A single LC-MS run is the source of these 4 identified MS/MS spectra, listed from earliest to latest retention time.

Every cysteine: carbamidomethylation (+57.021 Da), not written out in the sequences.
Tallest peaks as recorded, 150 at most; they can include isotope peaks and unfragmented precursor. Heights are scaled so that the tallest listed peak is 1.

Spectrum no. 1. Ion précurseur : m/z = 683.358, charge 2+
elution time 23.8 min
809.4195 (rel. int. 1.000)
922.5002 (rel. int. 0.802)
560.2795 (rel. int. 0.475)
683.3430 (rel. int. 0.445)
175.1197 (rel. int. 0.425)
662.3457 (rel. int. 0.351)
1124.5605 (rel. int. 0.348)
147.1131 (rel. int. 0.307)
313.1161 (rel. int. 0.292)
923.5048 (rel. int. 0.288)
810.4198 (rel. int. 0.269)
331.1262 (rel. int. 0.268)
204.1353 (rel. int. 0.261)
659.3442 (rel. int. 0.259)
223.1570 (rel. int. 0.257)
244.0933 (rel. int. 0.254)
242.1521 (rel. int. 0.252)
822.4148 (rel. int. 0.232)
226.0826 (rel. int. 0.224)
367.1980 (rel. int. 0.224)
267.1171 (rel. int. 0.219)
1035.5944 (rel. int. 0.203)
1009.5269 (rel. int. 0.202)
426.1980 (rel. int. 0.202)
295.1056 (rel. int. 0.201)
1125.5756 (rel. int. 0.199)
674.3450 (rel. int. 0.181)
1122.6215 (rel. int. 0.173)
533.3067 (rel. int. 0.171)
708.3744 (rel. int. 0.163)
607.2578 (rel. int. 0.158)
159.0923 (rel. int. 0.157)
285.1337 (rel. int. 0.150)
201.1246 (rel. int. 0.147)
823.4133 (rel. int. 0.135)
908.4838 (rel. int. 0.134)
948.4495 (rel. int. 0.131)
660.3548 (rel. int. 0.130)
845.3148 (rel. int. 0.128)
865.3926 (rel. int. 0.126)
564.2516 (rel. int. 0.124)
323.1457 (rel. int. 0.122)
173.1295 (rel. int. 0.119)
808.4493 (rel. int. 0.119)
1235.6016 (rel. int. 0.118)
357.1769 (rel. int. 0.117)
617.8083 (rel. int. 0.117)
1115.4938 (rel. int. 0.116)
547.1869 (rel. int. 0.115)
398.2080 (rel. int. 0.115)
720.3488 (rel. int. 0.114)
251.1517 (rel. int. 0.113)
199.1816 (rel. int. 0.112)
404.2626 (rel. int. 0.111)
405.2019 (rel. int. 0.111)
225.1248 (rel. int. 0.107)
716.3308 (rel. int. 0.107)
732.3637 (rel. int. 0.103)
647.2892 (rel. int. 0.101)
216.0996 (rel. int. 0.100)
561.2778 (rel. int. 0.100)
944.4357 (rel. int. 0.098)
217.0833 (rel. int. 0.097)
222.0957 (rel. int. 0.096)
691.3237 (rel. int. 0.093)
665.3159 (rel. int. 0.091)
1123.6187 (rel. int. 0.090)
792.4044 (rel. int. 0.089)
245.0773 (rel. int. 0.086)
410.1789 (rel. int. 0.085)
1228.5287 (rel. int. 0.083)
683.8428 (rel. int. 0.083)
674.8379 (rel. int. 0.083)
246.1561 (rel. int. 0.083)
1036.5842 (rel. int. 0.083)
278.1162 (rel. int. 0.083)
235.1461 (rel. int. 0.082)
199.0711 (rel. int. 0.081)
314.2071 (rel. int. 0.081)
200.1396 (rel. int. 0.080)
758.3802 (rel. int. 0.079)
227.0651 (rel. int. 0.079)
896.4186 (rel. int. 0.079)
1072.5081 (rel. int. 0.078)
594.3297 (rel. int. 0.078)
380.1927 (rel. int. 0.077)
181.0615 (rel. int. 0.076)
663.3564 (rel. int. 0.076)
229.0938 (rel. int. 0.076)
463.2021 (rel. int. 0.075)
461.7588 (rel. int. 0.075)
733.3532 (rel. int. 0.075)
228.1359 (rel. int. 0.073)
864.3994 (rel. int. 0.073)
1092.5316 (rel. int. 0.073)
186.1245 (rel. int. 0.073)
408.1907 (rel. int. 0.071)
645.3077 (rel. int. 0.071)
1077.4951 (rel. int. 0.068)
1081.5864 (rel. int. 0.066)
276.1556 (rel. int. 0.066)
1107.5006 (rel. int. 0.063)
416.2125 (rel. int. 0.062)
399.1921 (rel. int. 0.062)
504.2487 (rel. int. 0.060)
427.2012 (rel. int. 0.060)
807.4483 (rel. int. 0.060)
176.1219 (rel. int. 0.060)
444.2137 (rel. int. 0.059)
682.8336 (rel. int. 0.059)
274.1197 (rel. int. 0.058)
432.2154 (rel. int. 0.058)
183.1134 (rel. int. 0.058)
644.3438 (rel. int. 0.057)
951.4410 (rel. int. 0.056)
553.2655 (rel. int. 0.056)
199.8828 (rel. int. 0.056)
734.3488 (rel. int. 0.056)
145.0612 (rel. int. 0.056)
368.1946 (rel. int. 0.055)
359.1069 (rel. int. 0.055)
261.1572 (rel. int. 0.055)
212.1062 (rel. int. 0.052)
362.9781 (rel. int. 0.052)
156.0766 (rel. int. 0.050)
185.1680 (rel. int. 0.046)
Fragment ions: y1+ at 175.1197, y3+ at 404.2626, y4+ at 533.3067, y5+ at 662.3457, y6+ at 809.4195, y7+ at 922.5002, y7++ at 461.7588, y8+ at 1035.5944, y9+ at 1122.6215, b2+ at 244.0933, b3+ at 331.1262, b4+ at 444.2137, y5-H2O+ at 644.3438, b2-H2O+ at 226.0826, b2-NH3+ at 227.0651, b3-H2O+ at 313.1161, b4-H2O+ at 426.1980, b8-H2O+ at 944.4357, a2+ at 216.0996, a4+ at 416.2125, precursor-H2O++ at 674.3450, precursor-NH3++ at 674.8379, internal SLL at 314.2071, y1+ isotope at 176.1219, b4-H2O+ isotope at 427.2012, y6+ isotope at 810.4198, y7+ isotope at 923.5048, y9+ isotope at 1123.6187
Shortlist:
#1 ENSLLFEETKR | 99%
Mods: none
Theoretical neutral mass: 1364.6936 Da
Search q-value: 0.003
Order not shown by the fragments: E1-N2, T9-K10

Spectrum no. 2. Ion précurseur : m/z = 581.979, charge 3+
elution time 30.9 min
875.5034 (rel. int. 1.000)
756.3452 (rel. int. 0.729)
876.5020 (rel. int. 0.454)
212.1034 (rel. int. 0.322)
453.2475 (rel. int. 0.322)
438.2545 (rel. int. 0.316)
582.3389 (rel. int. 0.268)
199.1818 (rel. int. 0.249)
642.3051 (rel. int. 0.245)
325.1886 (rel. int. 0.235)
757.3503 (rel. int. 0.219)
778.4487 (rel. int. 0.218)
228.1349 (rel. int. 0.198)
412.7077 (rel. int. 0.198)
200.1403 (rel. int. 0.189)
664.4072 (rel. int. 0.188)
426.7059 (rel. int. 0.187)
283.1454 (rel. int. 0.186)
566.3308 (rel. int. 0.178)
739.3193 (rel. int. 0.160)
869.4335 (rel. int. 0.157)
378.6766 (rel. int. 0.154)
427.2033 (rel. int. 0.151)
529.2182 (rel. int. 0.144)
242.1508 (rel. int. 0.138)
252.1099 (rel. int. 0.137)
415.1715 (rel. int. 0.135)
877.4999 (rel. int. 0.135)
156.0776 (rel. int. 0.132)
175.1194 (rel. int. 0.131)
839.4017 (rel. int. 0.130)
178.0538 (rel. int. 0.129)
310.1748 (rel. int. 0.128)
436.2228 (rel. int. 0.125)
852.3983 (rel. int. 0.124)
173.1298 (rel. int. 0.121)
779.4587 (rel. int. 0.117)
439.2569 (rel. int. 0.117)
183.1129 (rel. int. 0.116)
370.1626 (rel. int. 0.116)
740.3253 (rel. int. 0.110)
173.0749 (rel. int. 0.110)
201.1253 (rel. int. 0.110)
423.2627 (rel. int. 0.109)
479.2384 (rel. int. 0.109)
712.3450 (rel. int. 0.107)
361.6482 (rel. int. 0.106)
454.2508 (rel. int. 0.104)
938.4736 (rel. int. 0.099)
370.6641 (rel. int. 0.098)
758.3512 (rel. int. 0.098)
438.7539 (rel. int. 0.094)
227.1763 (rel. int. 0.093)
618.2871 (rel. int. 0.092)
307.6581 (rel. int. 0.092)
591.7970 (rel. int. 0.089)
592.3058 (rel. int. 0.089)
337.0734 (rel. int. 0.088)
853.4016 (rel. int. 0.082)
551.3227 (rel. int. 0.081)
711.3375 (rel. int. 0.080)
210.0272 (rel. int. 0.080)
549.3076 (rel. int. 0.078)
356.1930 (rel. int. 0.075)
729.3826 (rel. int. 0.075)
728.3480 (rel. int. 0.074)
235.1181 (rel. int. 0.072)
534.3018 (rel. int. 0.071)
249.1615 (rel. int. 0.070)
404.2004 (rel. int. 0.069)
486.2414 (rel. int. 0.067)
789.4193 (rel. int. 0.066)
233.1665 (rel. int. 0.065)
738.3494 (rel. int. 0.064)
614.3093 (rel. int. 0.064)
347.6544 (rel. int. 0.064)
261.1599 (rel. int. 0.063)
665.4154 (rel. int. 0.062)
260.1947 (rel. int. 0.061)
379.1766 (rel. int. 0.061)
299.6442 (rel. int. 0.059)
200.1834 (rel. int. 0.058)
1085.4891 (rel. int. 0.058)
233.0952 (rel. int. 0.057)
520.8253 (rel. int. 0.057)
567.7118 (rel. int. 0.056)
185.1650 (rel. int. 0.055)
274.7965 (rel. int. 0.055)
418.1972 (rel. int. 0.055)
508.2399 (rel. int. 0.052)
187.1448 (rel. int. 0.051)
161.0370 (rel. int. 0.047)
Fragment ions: y2+ at 310.1748, y3+ at 423.2627, y4+ at 551.3227, y5+ at 664.4072, y6+ at 778.4487, y7+ at 875.5034, y7++ at 438.2545, b3+ at 415.1715, b4+ at 529.2182, b5+ at 642.3051, b6+ at 756.3452, b6++ at 378.6766, b7+ at 869.4335, b6-NH3+ at 739.3193, b6-NH3++ at 370.1626, b7-NH3+ at 852.3983, b7-NH3++ at 426.7059, a5+ at 614.3093, a6+ at 728.3480, internal NL-CO at 200.1403, internal PN at 212.1034, internal NL at 228.1349, internal LQ at 242.1508, internal NH at 252.1099, internal NIP at 325.1886, internal NLQ at 356.1930, internal PNLQ at 453.2475, internal NHNL at 479.2384, internal PNLQI at 566.3308, b6-NH3++ isotope at 370.6641, b6++ isotope at 379.1766, b7-NH3++ isotope at 427.2033, y7++ isotope at 438.7539, internal PNLQ isotope at 454.2508, y5+ isotope at 665.4154, b6-NH3+ isotope at 740.3253, b6+ isotope at 757.3503, b6+ 2nd isotope at 758.3512, y6+ isotope at 779.4587, b7-NH3+ isotope at 853.4016, y7+ isotope at 876.5020, y7+ 2nd isotope at 877.4999
Shortlist:
#1 YNHNLNIPNLQIYK | 99%
Mods: none
Theoretical neutral mass: 1742.9104 Da
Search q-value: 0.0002
Order not shown by the fragments: Y1-H3, Y13-K14

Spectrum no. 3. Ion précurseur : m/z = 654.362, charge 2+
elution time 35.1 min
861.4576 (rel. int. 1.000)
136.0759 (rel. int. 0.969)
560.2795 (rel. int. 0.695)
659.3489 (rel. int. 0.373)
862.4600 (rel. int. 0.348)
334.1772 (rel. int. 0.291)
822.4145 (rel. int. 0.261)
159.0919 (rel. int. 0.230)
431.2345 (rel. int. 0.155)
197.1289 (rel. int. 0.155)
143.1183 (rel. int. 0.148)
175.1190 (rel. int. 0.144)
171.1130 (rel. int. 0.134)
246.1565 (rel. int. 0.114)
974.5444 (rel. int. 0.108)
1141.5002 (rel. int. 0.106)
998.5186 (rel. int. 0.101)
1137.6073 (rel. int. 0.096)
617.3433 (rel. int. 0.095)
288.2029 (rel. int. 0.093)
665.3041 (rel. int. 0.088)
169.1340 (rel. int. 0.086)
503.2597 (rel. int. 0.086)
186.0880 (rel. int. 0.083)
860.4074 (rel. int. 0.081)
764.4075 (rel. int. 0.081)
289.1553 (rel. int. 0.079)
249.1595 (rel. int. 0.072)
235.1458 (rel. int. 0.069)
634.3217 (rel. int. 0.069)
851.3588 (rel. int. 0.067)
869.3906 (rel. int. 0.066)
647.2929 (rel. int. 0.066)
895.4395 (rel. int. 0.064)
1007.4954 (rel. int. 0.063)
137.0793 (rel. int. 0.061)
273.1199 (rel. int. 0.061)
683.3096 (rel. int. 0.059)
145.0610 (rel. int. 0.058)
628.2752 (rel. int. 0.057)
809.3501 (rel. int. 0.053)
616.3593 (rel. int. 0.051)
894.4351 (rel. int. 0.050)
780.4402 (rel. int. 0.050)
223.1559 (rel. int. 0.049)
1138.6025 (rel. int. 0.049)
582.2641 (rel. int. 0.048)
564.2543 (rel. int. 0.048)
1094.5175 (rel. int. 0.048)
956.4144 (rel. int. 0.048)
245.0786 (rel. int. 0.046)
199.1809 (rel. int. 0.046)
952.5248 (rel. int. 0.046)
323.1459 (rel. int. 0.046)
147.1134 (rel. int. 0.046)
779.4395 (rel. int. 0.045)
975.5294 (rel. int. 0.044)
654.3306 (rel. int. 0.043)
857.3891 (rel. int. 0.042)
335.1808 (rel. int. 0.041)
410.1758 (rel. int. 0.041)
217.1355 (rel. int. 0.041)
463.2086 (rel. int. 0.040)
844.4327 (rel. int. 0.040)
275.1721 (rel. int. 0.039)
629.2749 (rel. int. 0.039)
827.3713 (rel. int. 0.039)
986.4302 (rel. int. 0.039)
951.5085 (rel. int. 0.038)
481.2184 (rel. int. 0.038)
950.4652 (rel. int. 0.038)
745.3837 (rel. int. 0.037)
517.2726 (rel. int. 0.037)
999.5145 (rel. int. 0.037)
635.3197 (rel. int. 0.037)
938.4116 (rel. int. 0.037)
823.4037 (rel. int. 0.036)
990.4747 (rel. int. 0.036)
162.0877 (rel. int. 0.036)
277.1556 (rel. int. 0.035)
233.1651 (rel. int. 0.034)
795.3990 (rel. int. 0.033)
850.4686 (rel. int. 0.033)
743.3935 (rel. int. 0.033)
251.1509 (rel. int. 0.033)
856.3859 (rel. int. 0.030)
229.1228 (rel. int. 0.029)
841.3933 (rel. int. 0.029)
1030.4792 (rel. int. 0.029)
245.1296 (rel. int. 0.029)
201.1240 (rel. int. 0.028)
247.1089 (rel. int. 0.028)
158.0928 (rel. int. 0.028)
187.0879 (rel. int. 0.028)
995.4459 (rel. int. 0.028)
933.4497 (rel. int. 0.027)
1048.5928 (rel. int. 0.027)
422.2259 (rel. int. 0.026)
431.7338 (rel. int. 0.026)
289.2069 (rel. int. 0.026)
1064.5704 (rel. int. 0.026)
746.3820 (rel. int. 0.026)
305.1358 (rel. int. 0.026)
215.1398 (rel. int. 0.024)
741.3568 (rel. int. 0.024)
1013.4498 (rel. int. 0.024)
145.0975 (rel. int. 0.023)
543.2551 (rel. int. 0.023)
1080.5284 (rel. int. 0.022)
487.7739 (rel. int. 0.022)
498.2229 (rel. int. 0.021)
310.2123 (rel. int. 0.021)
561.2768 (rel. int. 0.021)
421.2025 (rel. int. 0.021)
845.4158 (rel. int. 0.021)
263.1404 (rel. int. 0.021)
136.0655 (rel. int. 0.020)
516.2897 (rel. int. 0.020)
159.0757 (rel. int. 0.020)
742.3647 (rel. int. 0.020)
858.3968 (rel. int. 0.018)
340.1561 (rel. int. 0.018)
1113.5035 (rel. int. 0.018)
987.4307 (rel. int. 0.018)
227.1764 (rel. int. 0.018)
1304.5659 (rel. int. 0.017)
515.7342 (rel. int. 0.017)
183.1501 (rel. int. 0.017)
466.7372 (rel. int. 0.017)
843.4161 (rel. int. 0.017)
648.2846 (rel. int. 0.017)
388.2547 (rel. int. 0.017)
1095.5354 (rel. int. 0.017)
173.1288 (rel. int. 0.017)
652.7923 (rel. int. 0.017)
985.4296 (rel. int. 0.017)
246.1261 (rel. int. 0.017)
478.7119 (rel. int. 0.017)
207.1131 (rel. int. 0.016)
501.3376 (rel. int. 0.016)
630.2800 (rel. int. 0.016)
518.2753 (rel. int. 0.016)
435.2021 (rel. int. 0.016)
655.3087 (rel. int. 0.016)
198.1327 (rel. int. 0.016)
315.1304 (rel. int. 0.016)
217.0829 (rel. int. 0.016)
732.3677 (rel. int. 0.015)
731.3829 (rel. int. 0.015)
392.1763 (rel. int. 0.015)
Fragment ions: y1+ at 175.1190, y2+ at 288.2029, y4+ at 516.2897, y5+ at 617.3433, y6+ at 764.4075, y7+ at 861.4576, y7++ at 431.2345, y8+ at 974.5444, y8++ at 487.7739, y9+ at 1137.6073, b2+ at 171.1130, b3+ at 334.1772, y1-NH3+ at 158.0928, y7-NH3+ at 844.4327, y7-H2O++ at 422.2259, a2+ at 143.1183, immonium Y at 136.0759, immonium Y isotope at 137.0793, y2+ isotope at 289.2069, b3+ isotope at 335.1808, y7++ isotope at 431.7338, y7+ isotope at 862.4600, y9+ isotope at 1138.6025
Shortlist:
#1 AVYLPFTNNLR | 99%
Mods: none
Theoretical neutral mass: 1306.7034 Da
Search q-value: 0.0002
Order not shown by the fragments: A1-V2
Likely also present: NAHSATTWSGQYVGGAEAR/3 at m/z 654.98, with b2+ at 186.0880, y2+ at 246.1565, b3+ at 323.1459, b4+ at 410.1758, b5+ at 481.2184, y5+ at 503.2597, y6+ at 560.2795, b6+ at 582.2641, y7+ at 659.3489, b7+ at 683.3096, y8+ at 822.4145, b8+ at 869.3906, y9+ at 950.4652, y10+ at 1007.4954, b10+ at 1013.4498, y11+ at 1094.5175, b11+ at 1141.5002, b12+ at 1304.5659

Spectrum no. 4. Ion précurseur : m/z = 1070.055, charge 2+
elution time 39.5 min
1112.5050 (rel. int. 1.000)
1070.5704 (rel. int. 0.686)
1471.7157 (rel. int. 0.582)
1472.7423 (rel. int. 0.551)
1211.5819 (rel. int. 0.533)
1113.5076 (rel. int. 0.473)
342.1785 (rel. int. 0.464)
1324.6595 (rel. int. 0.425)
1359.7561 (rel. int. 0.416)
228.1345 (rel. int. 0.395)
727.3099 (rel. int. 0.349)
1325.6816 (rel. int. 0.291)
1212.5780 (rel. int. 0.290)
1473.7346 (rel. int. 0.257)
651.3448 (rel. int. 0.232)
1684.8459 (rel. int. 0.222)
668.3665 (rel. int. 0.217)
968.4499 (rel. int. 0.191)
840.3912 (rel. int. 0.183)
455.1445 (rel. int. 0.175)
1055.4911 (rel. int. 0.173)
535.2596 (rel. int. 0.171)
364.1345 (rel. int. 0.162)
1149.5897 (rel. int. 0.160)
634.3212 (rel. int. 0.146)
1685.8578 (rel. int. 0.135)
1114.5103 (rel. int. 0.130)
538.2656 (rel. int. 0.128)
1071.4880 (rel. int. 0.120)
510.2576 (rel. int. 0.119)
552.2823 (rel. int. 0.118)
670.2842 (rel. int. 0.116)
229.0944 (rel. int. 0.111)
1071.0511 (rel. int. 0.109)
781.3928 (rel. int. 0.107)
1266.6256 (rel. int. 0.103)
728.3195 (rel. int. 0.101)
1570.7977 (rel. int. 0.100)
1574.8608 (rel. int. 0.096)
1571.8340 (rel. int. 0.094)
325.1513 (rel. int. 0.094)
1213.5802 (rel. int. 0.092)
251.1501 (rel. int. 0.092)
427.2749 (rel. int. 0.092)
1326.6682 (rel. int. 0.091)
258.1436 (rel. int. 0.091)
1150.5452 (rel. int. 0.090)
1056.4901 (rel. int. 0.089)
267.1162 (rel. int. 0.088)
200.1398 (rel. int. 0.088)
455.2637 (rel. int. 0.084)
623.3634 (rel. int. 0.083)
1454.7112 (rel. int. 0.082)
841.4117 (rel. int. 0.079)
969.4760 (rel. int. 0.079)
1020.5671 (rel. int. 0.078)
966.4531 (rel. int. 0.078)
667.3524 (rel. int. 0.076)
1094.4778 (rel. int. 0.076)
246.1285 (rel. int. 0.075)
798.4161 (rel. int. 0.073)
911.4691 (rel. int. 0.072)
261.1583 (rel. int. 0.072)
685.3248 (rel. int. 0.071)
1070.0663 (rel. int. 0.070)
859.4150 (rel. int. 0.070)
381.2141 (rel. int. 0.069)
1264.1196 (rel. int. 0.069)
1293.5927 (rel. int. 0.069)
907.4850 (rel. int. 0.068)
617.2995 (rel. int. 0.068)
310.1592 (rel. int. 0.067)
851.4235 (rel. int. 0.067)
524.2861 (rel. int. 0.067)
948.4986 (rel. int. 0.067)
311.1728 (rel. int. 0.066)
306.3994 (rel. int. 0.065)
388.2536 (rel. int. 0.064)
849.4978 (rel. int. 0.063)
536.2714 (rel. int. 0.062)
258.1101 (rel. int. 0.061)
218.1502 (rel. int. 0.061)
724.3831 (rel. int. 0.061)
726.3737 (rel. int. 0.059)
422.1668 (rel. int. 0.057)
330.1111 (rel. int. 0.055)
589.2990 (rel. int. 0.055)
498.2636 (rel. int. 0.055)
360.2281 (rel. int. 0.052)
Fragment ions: y2+ at 218.1502, y3+ at 381.2141, y4+ at 510.2576, y5+ at 670.2842, y6+ at 727.3099, y7+ at 840.3912, y9+ at 968.4499, y10+ at 1055.4911, y11+ at 1112.5050, y12+ at 1211.5819, y13+ at 1324.6595, y14+ at 1471.7157, y15+ at 1570.7977, y16+ at 1684.8459, b2+ at 228.1345, b3+ at 342.1785, b4+ at 455.2637, b6+ at 668.3665, y14-NH3+ at 1454.7112, b3-NH3+ at 325.1513, b5-NH3+ at 552.2823, b6-NH3+ at 651.3448, b7-NH3+ at 798.4161, a2+ at 200.1398, internal NN at 229.0944, internal FL at 261.1583, internal VFL at 360.2281, y6+ isotope at 728.3195, y10+ isotope at 1056.4901, y11+ isotope at 1113.5076, y11+ 2nd isotope at 1114.5103, y12+ isotope at 1212.5780, y12+ 2nd isotope at 1213.5802, y16+ isotope at 1685.8578
Shortlist:
#1 LNNLNVFLVGSGALGCEYAK | 99%
Mods: only the fixed ones
Theoretical neutral mass: 2138.0830 Da
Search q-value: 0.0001
Order not shown by the fragments: L1-N2, G12-A13, A19-K20

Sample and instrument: The sample: organism: Plasmodium falciparum; strain: NF54; extract: streptavidin pull-down of biotinylated proteins; method: nanoLC-MS/MS Orbitrap Exploris 480 DDA positive mode. Proteolytic enzyme: trypsin. Fragmentation was carried out by HCD.